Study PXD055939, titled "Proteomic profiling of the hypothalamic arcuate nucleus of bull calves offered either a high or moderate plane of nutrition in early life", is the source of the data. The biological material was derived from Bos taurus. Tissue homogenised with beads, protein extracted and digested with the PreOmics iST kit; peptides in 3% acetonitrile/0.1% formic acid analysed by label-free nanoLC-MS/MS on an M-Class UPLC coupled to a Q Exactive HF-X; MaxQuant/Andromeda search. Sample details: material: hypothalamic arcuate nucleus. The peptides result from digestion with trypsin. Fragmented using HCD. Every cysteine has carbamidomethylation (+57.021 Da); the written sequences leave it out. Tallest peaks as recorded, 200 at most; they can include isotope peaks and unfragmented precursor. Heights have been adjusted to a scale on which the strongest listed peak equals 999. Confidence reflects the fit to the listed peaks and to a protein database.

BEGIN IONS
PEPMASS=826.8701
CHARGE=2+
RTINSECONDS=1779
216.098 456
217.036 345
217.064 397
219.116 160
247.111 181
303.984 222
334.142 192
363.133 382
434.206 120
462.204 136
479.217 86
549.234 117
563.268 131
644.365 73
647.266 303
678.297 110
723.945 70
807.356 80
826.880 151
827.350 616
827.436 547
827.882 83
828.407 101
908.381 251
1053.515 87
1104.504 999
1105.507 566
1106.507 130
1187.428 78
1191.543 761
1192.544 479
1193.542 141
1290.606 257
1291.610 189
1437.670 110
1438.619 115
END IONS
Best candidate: SQM[+15.9949]VSPVTEDATEDK (firm, 99%)
PTMs: oxidation on M3 | Precursor error: +0.6 ppm | Share of listed intensity explained: 62% | Protein's organism: Bos taurus | Observed mass: 1651.726 Da | Residues whose order the peaks leave open: S1-Q2, P6-V7, T8-E9, A11-K15
Ion assignments: 563.268 -> y5, 678.297 -> y6, 908.381 -> y8, 1104.504 -> y10, 1191.543 -> y11, 1290.606 -> y12, 216.098 -> b2, 363.133 -> b3, 462.204 -> b4, 549.234 -> b5, 434.206 -> a4, 219.116 -> int M[+15.9949]V-CO, 247.111 -> int M[+15.9949]V, 334.142 -> int M[+15.9949]VS, 1105.507 -> y10 13C, 1106.507 -> y10 13C2, 1192.544 -> y11 13C, 1193.542 -> y11 13C2, 1291.610 -> y12 13C